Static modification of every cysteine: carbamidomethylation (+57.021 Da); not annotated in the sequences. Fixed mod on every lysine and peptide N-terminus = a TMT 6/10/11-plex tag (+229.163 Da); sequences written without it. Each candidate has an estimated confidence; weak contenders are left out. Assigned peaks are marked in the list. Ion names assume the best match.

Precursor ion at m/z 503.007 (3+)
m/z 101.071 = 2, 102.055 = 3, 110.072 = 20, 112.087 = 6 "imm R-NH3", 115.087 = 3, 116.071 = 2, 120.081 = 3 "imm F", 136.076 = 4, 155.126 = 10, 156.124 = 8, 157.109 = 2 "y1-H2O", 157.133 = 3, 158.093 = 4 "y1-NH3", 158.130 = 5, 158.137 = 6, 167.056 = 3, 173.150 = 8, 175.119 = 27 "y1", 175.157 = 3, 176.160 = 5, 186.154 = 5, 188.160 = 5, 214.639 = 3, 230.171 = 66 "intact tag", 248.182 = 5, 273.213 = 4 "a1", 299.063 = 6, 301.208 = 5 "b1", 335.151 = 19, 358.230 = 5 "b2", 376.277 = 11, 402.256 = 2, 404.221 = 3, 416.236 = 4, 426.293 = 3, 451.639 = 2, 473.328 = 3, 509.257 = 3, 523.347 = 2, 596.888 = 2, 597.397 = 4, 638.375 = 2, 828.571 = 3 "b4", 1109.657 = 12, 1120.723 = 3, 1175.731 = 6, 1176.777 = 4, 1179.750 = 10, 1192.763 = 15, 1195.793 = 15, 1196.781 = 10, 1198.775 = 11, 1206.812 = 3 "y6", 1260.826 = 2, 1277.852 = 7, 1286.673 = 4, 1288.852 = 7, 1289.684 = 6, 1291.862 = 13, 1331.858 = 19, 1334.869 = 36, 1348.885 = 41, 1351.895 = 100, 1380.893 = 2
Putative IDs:
* AGIKFKR	0.90
Molecular formula: C62[13C]12H126N15[15N]3O14; Taxon: Homo sapiens; Observed mass: 1505.999 Da; Residues whose order the peaks leave open: I3-K4, F5-K6

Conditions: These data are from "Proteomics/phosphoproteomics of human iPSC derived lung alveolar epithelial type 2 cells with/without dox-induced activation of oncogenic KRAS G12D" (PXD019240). Sample origin: Homo sapiens. Digestion protease: trypsin. Run on Q Exactive HF-X. Multiply charged fragments may be listed at their singly charged m/z, since the data were charge-deconvoluted.